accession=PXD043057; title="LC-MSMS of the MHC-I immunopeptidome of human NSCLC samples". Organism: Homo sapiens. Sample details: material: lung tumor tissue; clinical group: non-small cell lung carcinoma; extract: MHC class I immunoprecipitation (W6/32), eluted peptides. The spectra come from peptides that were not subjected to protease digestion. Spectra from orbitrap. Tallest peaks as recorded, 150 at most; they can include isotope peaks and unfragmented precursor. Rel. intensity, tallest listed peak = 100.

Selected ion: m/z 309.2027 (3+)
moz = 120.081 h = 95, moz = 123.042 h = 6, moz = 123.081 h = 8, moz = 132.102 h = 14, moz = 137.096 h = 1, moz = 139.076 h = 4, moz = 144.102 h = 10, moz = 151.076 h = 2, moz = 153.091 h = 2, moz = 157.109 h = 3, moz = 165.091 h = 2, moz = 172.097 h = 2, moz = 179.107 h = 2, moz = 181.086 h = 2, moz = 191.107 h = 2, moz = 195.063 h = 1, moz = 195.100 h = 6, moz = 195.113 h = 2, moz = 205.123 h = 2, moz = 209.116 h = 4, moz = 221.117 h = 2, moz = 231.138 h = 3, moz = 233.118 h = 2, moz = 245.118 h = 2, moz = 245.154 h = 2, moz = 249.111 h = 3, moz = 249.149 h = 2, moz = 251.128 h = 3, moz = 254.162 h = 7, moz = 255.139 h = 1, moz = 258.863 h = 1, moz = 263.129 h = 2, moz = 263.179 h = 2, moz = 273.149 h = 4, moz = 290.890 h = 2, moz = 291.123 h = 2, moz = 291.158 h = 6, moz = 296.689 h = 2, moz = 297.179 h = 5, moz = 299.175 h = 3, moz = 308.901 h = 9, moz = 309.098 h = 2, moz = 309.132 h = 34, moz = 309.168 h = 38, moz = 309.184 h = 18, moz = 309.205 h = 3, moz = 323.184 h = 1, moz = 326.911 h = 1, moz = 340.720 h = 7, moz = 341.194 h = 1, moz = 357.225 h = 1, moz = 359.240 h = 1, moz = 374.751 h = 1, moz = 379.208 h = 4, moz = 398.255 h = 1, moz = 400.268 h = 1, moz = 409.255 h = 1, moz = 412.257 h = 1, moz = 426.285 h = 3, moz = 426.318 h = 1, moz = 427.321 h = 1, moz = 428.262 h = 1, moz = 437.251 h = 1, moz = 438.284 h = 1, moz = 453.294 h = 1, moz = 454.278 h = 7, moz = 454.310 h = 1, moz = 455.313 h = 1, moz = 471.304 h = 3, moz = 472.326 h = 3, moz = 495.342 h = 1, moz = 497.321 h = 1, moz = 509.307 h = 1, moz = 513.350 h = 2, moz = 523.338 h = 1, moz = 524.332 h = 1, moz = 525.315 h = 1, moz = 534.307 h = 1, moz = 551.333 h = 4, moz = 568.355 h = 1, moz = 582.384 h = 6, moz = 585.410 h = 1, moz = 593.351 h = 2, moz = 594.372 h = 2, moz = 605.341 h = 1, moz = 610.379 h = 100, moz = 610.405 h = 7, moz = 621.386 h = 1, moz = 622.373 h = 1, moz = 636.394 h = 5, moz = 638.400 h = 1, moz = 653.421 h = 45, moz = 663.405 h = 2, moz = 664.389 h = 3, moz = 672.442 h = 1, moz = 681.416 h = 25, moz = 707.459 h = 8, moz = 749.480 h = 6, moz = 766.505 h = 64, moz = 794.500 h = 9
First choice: RPSLRALL
Probability correct: 98%
Modified residues: none
Theoretical neutral mass: 924.5869 Da
Precursor error: -0.7 ppm
Matched intensity: 46%
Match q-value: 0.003
Source protein: Insulin-like growth factor-binding protein 7 (IGFBP7, Q16270)
Location: 3-10
Species: Homo sapiens
Assignments:
132.102: y1
472.326: y4
585.410: y5
672.442: y6
254.162: b2
341.194: b3
454.278: b4
610.379: b5
681.416: b6
794.500: b7
323.184: b3-H2O
437.251: b4-NH3
593.351: b5-NH3
296.689: b5-H2O 2+
297.179: b5-NH3 2+
663.405: b6-H2O
664.389: b6-NH3
426.285: a4
582.384: a5
653.421: a6
766.505: a7
309.205: prec 3+
357.225: int(SLR)
428.262: int(SLRA)
525.315: int(PSLRA)
638.400: int(PSLRAL)